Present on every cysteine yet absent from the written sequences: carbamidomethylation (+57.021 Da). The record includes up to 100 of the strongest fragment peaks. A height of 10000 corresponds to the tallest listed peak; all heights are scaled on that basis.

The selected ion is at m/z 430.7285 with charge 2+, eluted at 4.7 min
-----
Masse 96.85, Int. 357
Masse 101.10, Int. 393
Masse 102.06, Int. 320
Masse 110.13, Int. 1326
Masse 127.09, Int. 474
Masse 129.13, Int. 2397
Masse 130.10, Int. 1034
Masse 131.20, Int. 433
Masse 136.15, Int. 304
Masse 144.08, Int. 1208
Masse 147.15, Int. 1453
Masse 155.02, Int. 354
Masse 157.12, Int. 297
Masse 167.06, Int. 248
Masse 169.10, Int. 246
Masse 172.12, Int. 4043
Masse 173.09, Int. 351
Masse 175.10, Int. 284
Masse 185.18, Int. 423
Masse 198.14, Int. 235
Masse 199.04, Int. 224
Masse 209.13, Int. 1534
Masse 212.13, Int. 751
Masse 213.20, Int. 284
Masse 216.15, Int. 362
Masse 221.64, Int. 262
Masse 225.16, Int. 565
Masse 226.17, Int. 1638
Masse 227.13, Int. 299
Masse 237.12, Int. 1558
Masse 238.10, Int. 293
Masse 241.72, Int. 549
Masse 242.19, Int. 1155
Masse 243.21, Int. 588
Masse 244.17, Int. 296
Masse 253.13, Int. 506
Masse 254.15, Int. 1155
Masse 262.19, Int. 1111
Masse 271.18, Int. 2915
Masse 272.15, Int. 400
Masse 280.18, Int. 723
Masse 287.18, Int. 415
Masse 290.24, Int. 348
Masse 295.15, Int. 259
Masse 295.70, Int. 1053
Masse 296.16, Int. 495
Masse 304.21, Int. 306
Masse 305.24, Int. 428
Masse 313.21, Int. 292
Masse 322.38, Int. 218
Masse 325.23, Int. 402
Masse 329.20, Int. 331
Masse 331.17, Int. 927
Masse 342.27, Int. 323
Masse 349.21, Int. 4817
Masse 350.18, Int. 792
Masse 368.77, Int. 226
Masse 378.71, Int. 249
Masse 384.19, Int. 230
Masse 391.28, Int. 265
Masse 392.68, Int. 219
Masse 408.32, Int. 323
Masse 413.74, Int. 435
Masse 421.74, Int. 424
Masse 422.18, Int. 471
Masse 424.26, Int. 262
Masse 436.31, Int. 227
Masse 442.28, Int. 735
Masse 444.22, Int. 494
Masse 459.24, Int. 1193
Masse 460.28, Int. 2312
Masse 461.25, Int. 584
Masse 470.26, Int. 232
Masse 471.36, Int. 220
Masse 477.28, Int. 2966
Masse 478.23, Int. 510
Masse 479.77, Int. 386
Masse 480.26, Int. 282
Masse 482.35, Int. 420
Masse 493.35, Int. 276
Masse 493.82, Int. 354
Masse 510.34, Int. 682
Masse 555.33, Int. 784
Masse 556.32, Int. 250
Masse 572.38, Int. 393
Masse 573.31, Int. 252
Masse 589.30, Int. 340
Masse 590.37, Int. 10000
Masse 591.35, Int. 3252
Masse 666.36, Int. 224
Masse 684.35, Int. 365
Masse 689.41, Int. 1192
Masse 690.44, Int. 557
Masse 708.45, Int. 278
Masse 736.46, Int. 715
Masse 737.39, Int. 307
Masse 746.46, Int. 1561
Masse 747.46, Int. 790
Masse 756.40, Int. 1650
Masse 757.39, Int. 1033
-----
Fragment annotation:
147.15,y1
262.19,y2
349.21,y3
477.28,y4
590.37,y5
295.70,y5²⁺
689.41,y6
746.46,y7
172.12,b2
271.18,b3
384.19,b4
129.13,y1-H2O
331.17,y3-H2O
459.24,y4-H2O
460.28,y4-NH3
572.38,y5-H2O
155.02,b2-NH3
253.13,b3-H2O
254.15,b3-NH3
144.08,a2
350.18,y3 M+1
461.25,y4-NH3 M+1
478.23,y4 M+1
591.35,y5 M+1
690.44,y6 M+1
747.46,y7 M+1
Assignment: NGVLQSDK
Assignment confidence: confident, 99%
Elemental formula: C35H61N11O14; Precursor error: +2.9 ppm; Matched intensity: 58%; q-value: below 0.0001; Observed mass: 859.442 Da; Order taken from the database: none

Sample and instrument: The sample is from Nitrosopumilus maritimus SCM1. Cleaved with trypsin. Spectra from Orbitrap Fusion. Fragment tolerance: 0.5 m/z.